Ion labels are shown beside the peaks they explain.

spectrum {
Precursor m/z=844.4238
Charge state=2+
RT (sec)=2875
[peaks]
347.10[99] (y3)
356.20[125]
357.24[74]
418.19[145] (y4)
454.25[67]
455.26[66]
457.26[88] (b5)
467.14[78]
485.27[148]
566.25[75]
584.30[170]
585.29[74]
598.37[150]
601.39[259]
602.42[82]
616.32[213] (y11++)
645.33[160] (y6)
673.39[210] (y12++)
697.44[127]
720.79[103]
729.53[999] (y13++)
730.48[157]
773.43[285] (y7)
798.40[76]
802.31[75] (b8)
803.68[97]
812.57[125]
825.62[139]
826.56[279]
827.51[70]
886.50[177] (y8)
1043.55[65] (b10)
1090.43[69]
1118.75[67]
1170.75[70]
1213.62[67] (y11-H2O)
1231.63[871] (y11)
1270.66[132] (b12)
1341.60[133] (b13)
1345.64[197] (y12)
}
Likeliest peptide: AASLNPTM[+15.9949]IQNIAN[+0.9840]GR (90%)
Modifications: oxidation on M8 and deamidation on N14 | Formula: C69H118N22O25S | Monoisotopic mass: 1686.8359 Da | Mass error: -1.7 ppm | Matched intensity: 59% | Backbone bonds with an ion: 8 of 15

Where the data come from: Proteins were subjected to digestion with trypsin. Data were collected with CID fragmentation on LTQ Orbitrap Velos. Fragment m/z values are accurate only to about 0.5.